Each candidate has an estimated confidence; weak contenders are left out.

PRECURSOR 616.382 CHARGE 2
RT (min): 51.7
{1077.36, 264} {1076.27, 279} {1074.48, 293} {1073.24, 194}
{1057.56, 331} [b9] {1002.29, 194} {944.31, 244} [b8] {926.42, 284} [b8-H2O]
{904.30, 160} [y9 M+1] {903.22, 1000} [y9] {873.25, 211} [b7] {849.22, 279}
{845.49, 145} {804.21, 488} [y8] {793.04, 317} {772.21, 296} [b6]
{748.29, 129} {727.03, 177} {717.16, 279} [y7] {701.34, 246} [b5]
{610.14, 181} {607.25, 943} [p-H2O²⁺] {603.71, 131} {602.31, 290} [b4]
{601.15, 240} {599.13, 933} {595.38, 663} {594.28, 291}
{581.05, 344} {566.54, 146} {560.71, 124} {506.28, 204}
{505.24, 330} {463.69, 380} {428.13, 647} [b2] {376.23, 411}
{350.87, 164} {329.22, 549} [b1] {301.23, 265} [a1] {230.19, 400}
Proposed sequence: [+229.1629]-VVSSVATALR
Posterior probability: 99%
Modifications: a TMT 6/10/11-plex tag on the N-terminus
Matched intensity: 46%
Cleavages seen: 9 of 9
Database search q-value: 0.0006
From protein: Plakophilin-4 (Pkp4, Q68FH0)
Position in protein: 887-896
Observed mass: 1230.749 Da
Stretches of unproven order: none

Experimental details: Biological source: Mus musculus. Digestion enzyme: trypsin. Tandem mass spectra were obtained by CID. MS2 resolution: low (0.5 m/z tolerance).